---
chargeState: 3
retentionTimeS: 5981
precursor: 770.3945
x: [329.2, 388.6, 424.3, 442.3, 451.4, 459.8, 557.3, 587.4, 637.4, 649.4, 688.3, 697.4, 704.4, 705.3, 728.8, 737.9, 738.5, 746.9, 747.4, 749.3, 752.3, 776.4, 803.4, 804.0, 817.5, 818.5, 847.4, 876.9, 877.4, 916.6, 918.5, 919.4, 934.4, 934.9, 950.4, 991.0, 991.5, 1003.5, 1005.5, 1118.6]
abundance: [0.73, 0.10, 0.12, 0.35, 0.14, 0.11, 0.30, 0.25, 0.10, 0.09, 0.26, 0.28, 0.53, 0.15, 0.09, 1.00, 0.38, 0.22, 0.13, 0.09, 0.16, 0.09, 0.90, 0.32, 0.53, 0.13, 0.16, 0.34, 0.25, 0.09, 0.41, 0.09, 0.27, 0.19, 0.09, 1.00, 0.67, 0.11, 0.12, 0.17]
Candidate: [+304.2071]-ADDVAAASWDSVIFDLPGR
Confidence: 99%
PTMs: a TMTpro tag on the N-terminus
Theoretical neutral mass: 2308.1660 Da
Intensity explained: 64%
Observed mass: 2308.162 Da
Specificity: one end was not made by the enzyme
Peak annotations:
mz,ion
991.0,b16^2
737.9,b12-H2O^2
329.2,y3
704.4,y6
817.5,y7
918.5,b7
442.3,y4
876.9,b14^2
557.3,y5
697.4,b11^2
934.4,b15^2
587.4,b9-H2O^2
746.9,b12^2
1118.6,y10
847.4,b6
818.5,y7 13C
424.3,y4-H2O or b6^2
1005.5,b8
459.8,b7^2
1003.5,y9
776.4,b5
916.6,y8
919.4,b7 13C

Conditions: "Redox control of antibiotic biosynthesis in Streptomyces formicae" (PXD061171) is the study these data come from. The sample comes from Streptomyces formicae. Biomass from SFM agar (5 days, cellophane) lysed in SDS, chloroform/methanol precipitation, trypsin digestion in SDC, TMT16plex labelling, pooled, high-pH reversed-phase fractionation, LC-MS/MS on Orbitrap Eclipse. Conditions of this sample: material: whole-cell biomass; medium: SFM agar; time: 5 days growth. Proteolysis: trypsin. Fragmentation: CID; instrument: Orbitrap Eclipse. Expect fragment mass errors of up to 0.5 m/z.